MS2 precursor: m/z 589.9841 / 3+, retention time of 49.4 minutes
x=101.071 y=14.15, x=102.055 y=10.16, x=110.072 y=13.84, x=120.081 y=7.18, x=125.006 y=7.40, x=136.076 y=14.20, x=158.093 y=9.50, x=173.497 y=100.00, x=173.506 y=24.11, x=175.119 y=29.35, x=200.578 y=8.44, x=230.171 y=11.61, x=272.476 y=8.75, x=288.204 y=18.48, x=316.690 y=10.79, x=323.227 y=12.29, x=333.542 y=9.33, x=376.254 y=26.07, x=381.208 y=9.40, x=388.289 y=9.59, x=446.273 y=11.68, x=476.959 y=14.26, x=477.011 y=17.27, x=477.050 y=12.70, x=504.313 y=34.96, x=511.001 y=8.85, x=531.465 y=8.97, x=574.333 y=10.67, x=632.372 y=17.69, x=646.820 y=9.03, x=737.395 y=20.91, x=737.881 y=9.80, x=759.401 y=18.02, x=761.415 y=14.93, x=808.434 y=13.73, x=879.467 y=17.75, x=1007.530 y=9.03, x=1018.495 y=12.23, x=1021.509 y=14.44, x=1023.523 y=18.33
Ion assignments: immonium Q = 101.071, immonium E = 102.055, immonium Y = 136.076, y1-NH3 = 158.093, y1 = 175.119, y2 = 288.204, b1 = 376.254, y4 = 446.273, b2 = 504.313, y5 = 574.333, b3 = 632.372, y6 = 737.395, b4 = 761.415, y7 = 808.434, y8 = 879.467, y9 = 1007.530
Likeliest peptide: [TMTpro]-AQQEQAAYQASLR - 99%
Modified residues: a TMTpro tag on the N-terminus
Molecular formula: C69[13C]7H123N21[15N]2O25
Monoisotopic mass: 1766.9236 Da
Error: +3.9 ppm
Bond coverage: 11 of 12
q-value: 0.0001
Protein match: Transforming acidic coiled-coil-containing protein 2 (Tacc2, Q9JJG0)
Stretches of unproven order: A10-S11

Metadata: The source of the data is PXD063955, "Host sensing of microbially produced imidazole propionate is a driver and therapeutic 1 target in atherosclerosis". Sample species: Mus musculus. Digestion protease: trypsin. The instrument was Orbitrap Fusion, and the fragmentation method was HCD.